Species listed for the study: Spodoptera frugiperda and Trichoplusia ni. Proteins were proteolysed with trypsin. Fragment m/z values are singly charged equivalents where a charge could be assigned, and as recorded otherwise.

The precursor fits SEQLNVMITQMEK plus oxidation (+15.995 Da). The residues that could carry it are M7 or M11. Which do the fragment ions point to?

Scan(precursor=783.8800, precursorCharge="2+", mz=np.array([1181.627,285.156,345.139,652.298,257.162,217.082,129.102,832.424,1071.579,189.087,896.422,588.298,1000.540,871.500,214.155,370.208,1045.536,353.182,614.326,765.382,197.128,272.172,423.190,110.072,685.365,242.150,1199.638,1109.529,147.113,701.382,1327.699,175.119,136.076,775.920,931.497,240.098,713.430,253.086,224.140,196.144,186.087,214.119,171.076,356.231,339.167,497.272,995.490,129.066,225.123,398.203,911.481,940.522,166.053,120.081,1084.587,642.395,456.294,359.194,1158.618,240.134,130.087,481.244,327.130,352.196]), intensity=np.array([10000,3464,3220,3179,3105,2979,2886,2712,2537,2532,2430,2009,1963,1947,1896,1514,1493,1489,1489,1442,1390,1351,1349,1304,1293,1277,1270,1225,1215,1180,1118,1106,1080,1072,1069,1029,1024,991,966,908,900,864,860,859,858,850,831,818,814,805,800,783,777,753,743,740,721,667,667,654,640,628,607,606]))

Localized to M11: SEQLNVMITQM[Oxidation]EK. Judged by y3 at 423.190, y5 at 652.298 and y6 at 765.382, the fit is to M11 and not to M7.

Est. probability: 99%
Peaks accounted for: 147.113: y1, 423.190: y3, 652.298: y5, 765.382: y6, 896.422: y7, 995.490: y8, 1109.529: y9, 217.082: b2, 345.139: b3, 129.102: y1-H2O, 130.087: y1-NH3, 359.194: y3-CH4SO, 588.298: y5-CH4SO, 701.382: y6-CH4SO, 832.424: y7-CH4SO, 931.497: y8-CH4SO, 1045.536: y9-CH4SO, 1158.618: y10-CH4SO, 327.130: b3-H2O, 189.087: a2